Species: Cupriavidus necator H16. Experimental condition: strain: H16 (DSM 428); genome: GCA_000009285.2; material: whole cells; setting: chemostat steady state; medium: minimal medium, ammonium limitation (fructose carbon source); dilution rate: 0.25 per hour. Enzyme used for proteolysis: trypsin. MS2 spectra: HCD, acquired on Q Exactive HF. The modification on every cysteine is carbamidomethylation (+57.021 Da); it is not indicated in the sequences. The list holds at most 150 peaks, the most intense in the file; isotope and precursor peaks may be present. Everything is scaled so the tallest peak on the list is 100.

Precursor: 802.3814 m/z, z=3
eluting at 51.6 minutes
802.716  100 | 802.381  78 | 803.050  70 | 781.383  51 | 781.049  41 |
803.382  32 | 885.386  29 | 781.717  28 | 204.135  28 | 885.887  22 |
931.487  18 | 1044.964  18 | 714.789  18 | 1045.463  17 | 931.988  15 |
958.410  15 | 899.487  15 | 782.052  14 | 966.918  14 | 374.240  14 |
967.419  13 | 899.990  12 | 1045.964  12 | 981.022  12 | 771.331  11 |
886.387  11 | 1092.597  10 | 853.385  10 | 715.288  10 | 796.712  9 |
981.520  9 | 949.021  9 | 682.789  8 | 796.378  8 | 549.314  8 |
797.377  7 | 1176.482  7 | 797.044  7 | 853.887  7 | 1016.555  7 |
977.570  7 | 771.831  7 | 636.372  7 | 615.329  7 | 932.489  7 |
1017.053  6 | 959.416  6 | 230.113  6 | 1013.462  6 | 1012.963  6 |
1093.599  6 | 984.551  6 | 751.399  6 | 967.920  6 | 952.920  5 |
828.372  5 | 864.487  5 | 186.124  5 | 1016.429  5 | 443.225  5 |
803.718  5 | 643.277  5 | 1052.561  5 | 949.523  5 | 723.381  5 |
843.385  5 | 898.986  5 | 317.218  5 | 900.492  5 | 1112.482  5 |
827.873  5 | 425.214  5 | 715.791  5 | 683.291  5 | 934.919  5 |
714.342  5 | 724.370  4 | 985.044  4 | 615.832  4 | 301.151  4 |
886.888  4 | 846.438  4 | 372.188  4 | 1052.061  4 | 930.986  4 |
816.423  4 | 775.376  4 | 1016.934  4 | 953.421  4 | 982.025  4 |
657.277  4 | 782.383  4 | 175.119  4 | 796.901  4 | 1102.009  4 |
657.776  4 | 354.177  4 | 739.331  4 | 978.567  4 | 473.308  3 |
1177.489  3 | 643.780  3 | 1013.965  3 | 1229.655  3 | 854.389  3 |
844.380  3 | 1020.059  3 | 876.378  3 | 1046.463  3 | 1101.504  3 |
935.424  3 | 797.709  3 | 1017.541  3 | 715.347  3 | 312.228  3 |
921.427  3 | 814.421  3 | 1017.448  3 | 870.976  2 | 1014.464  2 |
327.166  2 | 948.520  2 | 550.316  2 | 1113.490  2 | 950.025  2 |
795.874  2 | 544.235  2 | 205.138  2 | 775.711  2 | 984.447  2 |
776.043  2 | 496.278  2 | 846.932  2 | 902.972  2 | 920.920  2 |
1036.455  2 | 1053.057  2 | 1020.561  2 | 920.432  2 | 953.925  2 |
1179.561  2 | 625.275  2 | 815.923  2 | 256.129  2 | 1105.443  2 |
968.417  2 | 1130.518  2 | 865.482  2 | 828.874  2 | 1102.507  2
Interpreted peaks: 204.135 y2+, 317.218 y3+, 374.240 y4+, 473.308 y5+, 636.372 y6+, 751.399 y7+, 864.487 y8+, 977.570 y9+, 1092.597 y10+, 1229.655 y11+, 615.329 y11++, 724.370 y13++, 544.235 b4+, 714.342 b6+, 843.385 b7+, 958.410 b8+, 1105.443 b9+, 1176.482 b10+, 657.277 b11++, 714.789 b12++, 771.331 b13++, 827.873 b14++, 885.386 b15++, 966.918 b16++, 1044.964 b18++, 1101.504 b19++, 186.124 y2-H2O+, 1112.482 b10-CH4SO+, 876.378 b15-H2O++, 1036.455 b18-NH3++, 781.049 p-CH4SO+++, 796.378 p-H2O+++, 802.381 p+++, 205.138 y2+ iso1, 615.832 y11++ iso1, 657.776 b11++ iso1, 715.288 b12++ iso1, 715.347 b6+ iso1, 715.791 b12++ iso2, 771.831 b13++ iso1, 781.383 p-CH4SO+++ iso1, 781.717 p-CH4SO+++ iso2, 782.052 p-CH4SO+++ iso3, 796.712 p-H2O+++ iso1, 797.044 p-H2O+++ iso2, 797.377 p-H2O+++ iso3, 802.716 p+++ iso1, 803.050 p+++ iso2, 803.382 p+++ iso3, 828.372 b14++ iso1, 828.874 b14++ iso2, 844.380 b7+ iso1, 885.887 b15++ iso1, 886.387 b15++ iso2, 886.888 b15++ iso3, 959.416 b8+ iso1, 967.419 b16++ iso1, 967.920 b16++ iso2, 968.417 b16++ iso3, 978.567 y9+ iso1, 1045.463 b18++ iso1, 1045.964 b18++ iso2, 1046.463 b18++ iso3, 1093.599 y10+ iso1, 1102.009 b19++ iso1, 1102.507 b19++ iso2, 1113.490 b10-CH4SO+ iso1, 1177.489 b10+ iso1
Candidate: REEEGIEDM[+15.9949]AHDLLDYVGIGK 0.99
Monoisotopic mass: 2404.1217 Da | Backbone bonds with an ion: 15 of 20 | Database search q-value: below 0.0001 | Source protein: ABC transporter ATP-binding protein (livG2, Q0K7B9) | Position in protein: 127-147 | Protein's organism: Cupriavidus necator | Observed mass: 2404.122 Da | Order taken from the database: R1-E4, G5-I6, G20-K21